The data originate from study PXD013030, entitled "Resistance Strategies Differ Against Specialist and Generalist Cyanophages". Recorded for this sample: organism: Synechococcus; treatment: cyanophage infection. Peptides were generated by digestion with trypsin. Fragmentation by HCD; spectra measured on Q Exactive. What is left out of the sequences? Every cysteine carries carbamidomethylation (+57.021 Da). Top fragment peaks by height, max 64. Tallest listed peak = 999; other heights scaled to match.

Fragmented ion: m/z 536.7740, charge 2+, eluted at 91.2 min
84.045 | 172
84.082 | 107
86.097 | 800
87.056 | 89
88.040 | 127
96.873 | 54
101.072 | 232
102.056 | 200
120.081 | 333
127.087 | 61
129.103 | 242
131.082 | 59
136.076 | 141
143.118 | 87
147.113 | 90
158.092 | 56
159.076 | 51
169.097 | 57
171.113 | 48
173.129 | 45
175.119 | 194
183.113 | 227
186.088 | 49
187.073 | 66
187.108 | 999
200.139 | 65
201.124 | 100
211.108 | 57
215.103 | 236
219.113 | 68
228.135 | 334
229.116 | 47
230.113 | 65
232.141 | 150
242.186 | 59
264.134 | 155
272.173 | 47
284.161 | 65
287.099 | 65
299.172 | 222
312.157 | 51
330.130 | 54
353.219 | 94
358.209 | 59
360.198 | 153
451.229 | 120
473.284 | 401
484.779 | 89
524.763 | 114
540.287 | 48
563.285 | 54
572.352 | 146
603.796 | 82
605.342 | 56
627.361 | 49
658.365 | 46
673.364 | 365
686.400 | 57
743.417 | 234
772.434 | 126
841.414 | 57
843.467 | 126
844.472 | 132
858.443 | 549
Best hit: DVDGNVLQGR - secure, 99%
Modified residues: none
Calculated monoisotopic mass: 1071.5309 Da
Precursor mass error: +2.4 ppm
Bond coverage: 8 of 9
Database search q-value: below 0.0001
Order taken from the database: D1-V2
Annotated peaks:
187.108  a2
86.097  Imm-L/I
858.443  y8
473.284  y4
215.103  b2
743.417  y7
101.072  Imm-Q
175.119  y1
84.045  Imm-Q-NH3
360.198  y3
232.141  y2
572.352  y5
88.040  a1
87.056  Imm-N
287.099  internal-DGN
841.414  b8
686.400  y6
158.092  y1-NH3
330.130  b3
186.088  internal-QG
Probable second peptide in the scan: LNAVGAQLER (2+), giving b2 228.135, b3 299.172, y6 673.364, y7 772.434, y8 843.467